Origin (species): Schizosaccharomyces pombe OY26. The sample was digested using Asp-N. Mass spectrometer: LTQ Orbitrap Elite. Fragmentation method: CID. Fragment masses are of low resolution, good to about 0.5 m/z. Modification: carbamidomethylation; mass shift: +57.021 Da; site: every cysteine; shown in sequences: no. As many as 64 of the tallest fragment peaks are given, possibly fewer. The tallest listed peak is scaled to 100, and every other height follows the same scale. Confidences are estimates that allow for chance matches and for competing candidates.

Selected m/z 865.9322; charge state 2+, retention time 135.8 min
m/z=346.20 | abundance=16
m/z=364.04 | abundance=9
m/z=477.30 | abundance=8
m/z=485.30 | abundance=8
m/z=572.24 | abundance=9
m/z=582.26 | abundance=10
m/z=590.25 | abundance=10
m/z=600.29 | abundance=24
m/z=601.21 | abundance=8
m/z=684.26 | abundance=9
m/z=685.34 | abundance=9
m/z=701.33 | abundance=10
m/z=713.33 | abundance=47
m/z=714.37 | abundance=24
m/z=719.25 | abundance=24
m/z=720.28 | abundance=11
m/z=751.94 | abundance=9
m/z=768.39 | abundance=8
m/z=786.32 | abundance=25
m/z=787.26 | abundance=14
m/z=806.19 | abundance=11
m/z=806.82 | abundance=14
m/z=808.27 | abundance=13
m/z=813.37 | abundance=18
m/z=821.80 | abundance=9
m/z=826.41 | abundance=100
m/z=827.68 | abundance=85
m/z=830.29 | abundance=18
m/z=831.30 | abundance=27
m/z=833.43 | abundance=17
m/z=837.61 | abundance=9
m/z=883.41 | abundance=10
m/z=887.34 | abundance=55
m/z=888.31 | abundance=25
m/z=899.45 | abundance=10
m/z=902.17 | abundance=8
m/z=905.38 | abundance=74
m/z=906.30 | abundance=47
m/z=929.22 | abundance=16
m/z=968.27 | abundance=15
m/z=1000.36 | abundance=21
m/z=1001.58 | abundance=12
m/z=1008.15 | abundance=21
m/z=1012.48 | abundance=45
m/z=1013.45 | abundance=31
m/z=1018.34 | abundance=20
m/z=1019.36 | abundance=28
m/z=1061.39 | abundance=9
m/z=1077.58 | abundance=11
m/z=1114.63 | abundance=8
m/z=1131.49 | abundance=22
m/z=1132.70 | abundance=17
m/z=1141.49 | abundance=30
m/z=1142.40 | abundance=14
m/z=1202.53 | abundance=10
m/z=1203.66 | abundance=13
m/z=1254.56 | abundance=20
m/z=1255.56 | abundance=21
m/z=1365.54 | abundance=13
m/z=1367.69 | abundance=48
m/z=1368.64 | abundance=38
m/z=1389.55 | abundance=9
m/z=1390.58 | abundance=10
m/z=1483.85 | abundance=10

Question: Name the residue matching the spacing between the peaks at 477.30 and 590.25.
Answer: The observed gap, 112.95, agrees with the residue mass of leucine or isoleucine (L/I), 113.08.

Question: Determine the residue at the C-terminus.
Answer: Threonine, symbol T.

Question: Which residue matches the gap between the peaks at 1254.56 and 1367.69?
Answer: Measured gap 113.13 versus residue mass 113.08: a match to leucine or isoleucine (L/I).

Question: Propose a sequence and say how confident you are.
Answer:
- DIIEELIGEEIIDET (0.99)

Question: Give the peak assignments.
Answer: 364.04 y3, 477.30 y4, 572.24 a5 or y5-H2O, 582.26 b5-H2O, 590.25 y5, 600.29 b5, 601.21 b5 isotope, 685.34 a6, 701.33 y6-H2O, 713.33 b6, 714.37 b6 isotope, 719.25 y6, 720.28 y6 isotope, 826.41 b7, 830.29 y7-H2O, 883.41 b8, 905.38 y8, 906.30 y8 isotope, 1012.48 b9, 1013.45 b9 isotope, 1018.34 y9, 1131.49 y10, 1141.49 b10, 1142.40 b10 isotope, 1254.56 b11, 1367.69 b12, 1368.64 b12 isotope, 1389.55 y12

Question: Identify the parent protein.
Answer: Uncharacterized protein C4B3.03c (SPCC4B3.03c, Q9USJ3), residues 374 to 388.

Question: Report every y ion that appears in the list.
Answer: y3, y4, y5, y6, y8, y9, y10 and y12.